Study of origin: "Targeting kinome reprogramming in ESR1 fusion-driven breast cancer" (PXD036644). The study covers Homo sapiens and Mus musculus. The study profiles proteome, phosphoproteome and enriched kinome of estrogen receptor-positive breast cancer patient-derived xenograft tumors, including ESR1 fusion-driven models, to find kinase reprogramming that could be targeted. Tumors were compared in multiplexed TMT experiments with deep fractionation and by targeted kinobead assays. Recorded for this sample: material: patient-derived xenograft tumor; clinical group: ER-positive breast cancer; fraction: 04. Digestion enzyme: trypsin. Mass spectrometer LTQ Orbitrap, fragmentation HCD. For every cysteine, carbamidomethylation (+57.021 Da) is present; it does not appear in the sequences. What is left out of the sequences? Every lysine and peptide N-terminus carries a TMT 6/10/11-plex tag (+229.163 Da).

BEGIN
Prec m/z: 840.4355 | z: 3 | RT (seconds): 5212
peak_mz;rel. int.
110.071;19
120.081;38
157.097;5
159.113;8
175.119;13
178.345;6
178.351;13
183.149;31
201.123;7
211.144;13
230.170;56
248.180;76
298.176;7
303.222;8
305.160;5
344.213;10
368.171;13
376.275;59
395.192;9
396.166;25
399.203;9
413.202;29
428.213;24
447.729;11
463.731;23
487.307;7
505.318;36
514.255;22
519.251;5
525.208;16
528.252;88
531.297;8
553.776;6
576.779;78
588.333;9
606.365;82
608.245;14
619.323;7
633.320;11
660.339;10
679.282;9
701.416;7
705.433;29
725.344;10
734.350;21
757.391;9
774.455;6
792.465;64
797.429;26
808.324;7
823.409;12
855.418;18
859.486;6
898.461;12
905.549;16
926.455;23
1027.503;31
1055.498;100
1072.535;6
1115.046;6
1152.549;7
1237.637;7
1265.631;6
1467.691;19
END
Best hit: Q[-17.0265]FHETAEPISDFLSVTEK, probability 70%
Neutral mass: 2518.285 Da
Peak assignments:
mz,ion
110.071,Imm-H
120.081,Imm-F
183.149,internal PI-CO
201.123,internal IS
211.144,internal PI
230.170,tag ion
298.176,internal PIS
344.213,y4-H2O^2+
376.275,y1
413.202,internal PISD
428.213,b5^2+
463.731,b6^2+
487.307,y2-H2O
505.318,y2
519.251,b7-H2O^2+
528.252,b7^2+
576.779,b8^2+
606.365,y3
619.323,y9-NH3^2+
633.320,b9^2+
705.433,y4
725.344,b11-H2O^2+
734.350,b11^2+
774.455,y5-H2O
792.465,y5
797.429,y12^2+
855.418,b5
898.461,a6
905.549,y6
926.455,b6
1027.503,a7
1055.498,b7
1152.549,b8
1237.637,a9
1265.631,b9
1467.691,b11